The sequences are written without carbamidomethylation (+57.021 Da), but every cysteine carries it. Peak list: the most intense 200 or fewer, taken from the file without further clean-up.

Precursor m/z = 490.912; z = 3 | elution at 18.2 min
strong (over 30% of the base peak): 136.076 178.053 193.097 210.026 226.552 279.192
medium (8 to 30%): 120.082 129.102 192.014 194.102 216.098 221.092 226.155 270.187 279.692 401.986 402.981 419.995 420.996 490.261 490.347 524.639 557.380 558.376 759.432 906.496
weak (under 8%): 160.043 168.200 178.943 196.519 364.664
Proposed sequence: GYTNEFSDPKKGK (prob. 90%)
Chemical formula: C65H99N17O22
Calculated mass: 1469.7151 Da
Share of listed intensity explained: 39%
Bond coverage: 4 of 12
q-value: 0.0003
Source protein: BMP family ABC transporter substrate-binding protein (CBS1_08005, A0ABX5QT34)
Measured neutral mass: 1469.714 Da
Order not shown by the fragments: G1-Y2, T3-E5, S7-D8, P9-K13
Labelled peaks: immonium F (120.082) | y1-H2O (129.102) | immonium Y (136.076) | a2 (193.097) | a2 isotope (194.102) | b2 (221.092) | y5(2+) (279.192) | y5(2+) isotope (279.692) | y5 (557.380) | y7 (759.432) | y8 (906.496)

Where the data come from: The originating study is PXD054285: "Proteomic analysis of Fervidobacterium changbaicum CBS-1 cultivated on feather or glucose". Species of origin: Fervidobacterium changbaicum. Sample conditions: strain: CBS-1; genome: CP026721. Protein digestion was performed with trypsin. Spectrometer: Orbitrap Exploris 480.